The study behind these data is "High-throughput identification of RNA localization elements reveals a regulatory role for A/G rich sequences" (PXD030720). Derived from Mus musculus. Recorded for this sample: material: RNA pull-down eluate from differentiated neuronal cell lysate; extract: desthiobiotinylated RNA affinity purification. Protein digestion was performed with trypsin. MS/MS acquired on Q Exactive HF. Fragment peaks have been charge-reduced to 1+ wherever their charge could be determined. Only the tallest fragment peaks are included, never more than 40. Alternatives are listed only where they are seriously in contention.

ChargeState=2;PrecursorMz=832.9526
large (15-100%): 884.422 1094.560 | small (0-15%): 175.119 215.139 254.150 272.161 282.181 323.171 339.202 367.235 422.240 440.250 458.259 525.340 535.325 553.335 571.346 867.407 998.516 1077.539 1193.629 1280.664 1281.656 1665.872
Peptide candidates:
1. LGTLSVPLPPAQNSDR	good
Mods: none
Formula: C72H121N21O24
Calculated mass: 1663.8893 Da
Precursor error: +0.8 ppm
Cleavages seen: 6 of 15
Source protein: DNA-directed RNA polymerase I subunit RPA49 (Polr1e, Q8K202)
Precursor neutral mass: 1663.891 Da
Residues whose order the peaks leave open: L1-T3, P7-L8, P9-D15
Assigned peaks:
* 1094.56 = y10
* 884.42 = y8
* 553.34 = b6-H2O
* 254.15 = b3-H2O
* 175.12 = y1
* 272.16 = b3
* 1193.63 = y11
* 1280.66 = y12
* 571.35 = b6
* 1077.54 = y10-NH3
* 367.24 = b4-H2O
* 215.14 = TL internal